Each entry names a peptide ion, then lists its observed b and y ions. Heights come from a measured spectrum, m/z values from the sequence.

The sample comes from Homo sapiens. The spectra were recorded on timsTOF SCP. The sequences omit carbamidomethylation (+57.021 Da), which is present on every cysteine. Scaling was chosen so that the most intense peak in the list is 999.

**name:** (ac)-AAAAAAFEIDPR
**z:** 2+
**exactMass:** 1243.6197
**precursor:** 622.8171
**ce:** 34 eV
MZ	Height	Annotation
256.129	34	b3
272.172	999	y2
327.166	28	b4
387.199	18	y3
398.203	36	b5
776.394	16	y6
858.436	36	b9
973.463	386	b10
1070.515	14	b11
1131.579	12	y11
//

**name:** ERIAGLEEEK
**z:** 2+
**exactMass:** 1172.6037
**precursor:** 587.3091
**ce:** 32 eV
MZ	Height	Annotation
276.155	863	y2
286.151	999	b2
405.198	757	y3
470.272	795	b4
527.294	301	b5
704.346	630	y6
769.420	844	b7
888.467	213	y8
898.463	699	b8
1027.505	437	b9
//

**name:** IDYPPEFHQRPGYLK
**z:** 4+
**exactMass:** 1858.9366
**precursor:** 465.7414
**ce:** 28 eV
MZ	Height	Annotation
423.260	309	y3
480.282	277	y4
499.780	478	y8++
573.314	586	y9++
577.334	285	y5
637.836	417	y10++
686.362	999	y11++
733.436	269	y6
734.888	566	y12++
816.420	193	y13++
861.494	265	y7
998.553	237	y8
1371.717	100	y11
//

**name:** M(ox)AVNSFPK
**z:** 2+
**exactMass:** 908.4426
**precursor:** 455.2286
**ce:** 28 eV
MZ	Height	Annotation
244.166	999	y2
391.234	362	y3
478.266	881	y4
519.223	543	b5
592.309	252	y5
691.377	480	y6
762.414	543	y7
763.344	684	b7
//

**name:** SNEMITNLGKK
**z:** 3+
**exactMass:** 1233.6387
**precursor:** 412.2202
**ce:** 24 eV
MZ	Height	Annotation
331.125	583	b3
332.229	966	y3
452.768	866	y8++
559.356	999	y5
660.404	375	y6
676.297	400	b6
773.488	300	y7
//

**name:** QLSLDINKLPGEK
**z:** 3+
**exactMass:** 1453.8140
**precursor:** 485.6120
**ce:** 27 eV
MZ	Height	Annotation
242.150	423	b2
430.230	685	y4
449.771	922	y8++
507.285	852	y9++
543.314	563	y5
607.343	999	y11++
663.885	628	y12++
671.409	659	y6
785.452	461	y7
898.536	416	y8
1013.563	327	y9
//

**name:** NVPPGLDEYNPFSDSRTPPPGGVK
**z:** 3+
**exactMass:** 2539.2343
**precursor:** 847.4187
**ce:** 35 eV
MZ	Height	Annotation
214.119	715	b2
311.171	576	b3
498.285	897	y10++
578.330	940	b6
651.382	787	y7
778.397	700	y15++
822.399	912	b8
981.963	839	y18++
1091.016	613	b20++
1099.505	365	b10
1115.542	999	y21++
1164.069	751	y22++
//

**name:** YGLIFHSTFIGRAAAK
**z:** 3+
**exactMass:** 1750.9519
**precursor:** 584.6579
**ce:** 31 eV
MZ	Height	Annotation
221.092	552	b2
334.176	355	b3
417.253	907	y8++
511.293	999	y10++
516.325	607	y5
573.347	509	y6
579.823	913	y11++
653.357	545	y12++
686.431	576	y7
696.875	741	b12++
709.899	999	y13++
766.441	423	y14++
794.952	643	y15++
818.420	454	b7
833.499	454	y8
919.467	319	b8
934.547	466	y9
1021.579	245	y10
//